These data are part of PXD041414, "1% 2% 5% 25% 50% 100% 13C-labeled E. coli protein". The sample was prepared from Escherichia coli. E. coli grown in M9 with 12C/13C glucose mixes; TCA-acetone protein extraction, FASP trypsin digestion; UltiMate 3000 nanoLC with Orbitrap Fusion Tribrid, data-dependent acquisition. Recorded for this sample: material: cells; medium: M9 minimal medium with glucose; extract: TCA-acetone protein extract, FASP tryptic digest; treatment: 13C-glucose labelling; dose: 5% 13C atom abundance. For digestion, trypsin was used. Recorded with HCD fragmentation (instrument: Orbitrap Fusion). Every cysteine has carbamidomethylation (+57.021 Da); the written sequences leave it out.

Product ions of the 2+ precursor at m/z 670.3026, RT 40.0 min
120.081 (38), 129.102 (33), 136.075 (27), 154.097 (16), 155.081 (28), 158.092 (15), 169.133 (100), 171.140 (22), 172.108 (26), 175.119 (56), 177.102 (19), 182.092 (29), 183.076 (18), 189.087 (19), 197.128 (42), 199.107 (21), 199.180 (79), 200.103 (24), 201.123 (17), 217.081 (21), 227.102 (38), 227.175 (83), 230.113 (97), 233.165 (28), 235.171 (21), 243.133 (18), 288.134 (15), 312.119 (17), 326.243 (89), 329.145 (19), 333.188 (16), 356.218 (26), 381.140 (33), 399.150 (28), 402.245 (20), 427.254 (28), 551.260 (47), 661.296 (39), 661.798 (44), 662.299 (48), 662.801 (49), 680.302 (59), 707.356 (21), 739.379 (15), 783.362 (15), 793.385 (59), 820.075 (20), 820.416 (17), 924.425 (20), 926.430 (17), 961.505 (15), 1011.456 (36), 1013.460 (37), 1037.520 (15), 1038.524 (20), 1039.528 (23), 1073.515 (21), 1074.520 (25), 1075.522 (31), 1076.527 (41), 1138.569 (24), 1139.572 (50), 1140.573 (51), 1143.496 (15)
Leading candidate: QAESMLESMASR, probability 99%
Formula: C52H90N16O21S2
Theoretical neutral mass: 1338.5908 Da
Error: -0.1 ppm
Share of listed intensity explained: 31%
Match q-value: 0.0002
Observed mass: 1338.591 Da
Order not fixed by the main ion series: Q1-A2, S8-M9, A10-S11
Ion assignments:
158.092	y1-NH3
172.108	a2
175.119	y1
182.092	b2-H2O
183.076	b2-NH3
200.103	b2
312.119	b3-NH3
329.145	b3
333.188	y3
399.150	b4-NH3
551.260	y5
661.296	parent-H2O++
661.798	parent-H2O++ M+1
662.299	parent-H2O++ M+2
662.801	parent-H2O++ M+3
680.302	y6
793.385	y7
924.425	y8
1011.456	y9